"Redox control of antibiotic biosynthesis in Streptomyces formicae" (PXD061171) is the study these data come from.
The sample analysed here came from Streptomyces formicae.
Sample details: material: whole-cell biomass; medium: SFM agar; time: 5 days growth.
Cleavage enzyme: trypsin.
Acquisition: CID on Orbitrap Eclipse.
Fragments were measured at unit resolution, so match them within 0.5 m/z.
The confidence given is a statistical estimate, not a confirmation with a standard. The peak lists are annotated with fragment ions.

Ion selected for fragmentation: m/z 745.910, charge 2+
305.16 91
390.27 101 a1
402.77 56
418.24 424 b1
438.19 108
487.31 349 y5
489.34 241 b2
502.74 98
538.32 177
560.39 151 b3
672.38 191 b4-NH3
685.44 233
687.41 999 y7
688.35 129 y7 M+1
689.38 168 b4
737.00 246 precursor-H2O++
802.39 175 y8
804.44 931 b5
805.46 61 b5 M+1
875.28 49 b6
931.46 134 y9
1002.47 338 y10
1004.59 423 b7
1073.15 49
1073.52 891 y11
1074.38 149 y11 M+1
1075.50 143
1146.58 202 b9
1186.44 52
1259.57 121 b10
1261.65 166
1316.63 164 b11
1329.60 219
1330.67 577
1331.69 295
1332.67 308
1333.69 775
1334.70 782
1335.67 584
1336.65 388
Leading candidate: (tmtpro)-LAAEDAEAALGR (99%)
PTMs: a TMTpro tag on the N-terminus
Theoretical neutral mass: 1489.8061 Da
Intensity explained: 57%
Backbone bonds with an ion: 10 of 11
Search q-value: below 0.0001
From protein: 3-hydroxybutyryl-CoA dehydrogenase, 3-hydroxyacyl-CoA dehydrogenase (KY5_5502, A0A291QFE2)
Location: 58-69
Taxon: Streptomyces formicae
Precursor neutral mass: 1489.805 Da